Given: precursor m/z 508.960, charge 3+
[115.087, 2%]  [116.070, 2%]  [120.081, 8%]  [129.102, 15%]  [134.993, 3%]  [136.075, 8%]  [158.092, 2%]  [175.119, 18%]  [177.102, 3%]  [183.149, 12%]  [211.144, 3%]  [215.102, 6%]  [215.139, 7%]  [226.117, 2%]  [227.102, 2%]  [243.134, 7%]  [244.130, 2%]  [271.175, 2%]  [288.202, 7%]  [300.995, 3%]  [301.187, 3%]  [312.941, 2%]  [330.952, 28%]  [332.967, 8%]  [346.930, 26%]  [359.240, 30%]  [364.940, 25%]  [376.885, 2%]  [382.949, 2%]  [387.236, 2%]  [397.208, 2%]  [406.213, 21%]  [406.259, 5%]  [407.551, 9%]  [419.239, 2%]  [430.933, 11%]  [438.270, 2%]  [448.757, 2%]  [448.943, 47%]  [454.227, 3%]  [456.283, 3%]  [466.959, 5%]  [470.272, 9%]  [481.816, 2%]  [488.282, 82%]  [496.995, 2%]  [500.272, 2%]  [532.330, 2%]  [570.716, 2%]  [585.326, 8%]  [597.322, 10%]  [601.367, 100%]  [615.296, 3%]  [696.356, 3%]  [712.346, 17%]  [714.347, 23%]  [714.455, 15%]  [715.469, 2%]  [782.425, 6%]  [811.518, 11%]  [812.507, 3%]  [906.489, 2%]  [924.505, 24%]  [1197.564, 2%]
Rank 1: VDKLQ(deam)EPLLEALR - very strong
Chemical formula: C68H117N17O22
Calculated mass: 1523.8559 Da
Matched intensity: 55%
Backbone bonds with an ion: 10 of 12
Taxon: Homo sapiens
Measured neutral mass: 1523.858 Da
Explained peaks: 175.119 -> y1 | 288.202 -> y2 | 359.240 -> y3 | 488.282 -> y4 | 601.367 -> y5 | 301.187 -> y5^2+ | 714.455 -> y6 | 406.259 -> y7^2+ | 215.102 -> b2 | 456.283 -> b4 | 585.326 -> b5 | 406.213 -> b7^2+ | 924.505 -> b8 | 158.092 -> y1-17 | 271.175 -> y2-17 | 470.272 -> y4-18 | 438.270 -> b4-18 | 696.356 -> b6-18 | 397.208 -> b7-18^2+ | 906.489 -> b8-18 | 183.149 -> int(PL-28) | 211.144 -> int(PL) | 215.139 -> int(LQ(deam)-28) | 227.102 -> int(EP) | 243.134 -> int(LQ(deam)) | 244.130 -> int(DK) | 500.272 -> int(KLQ(deam)E)

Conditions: The sample material stems from Homo sapiens. Protein cleavage by trypsin. The data were collected using HCD fragmentation.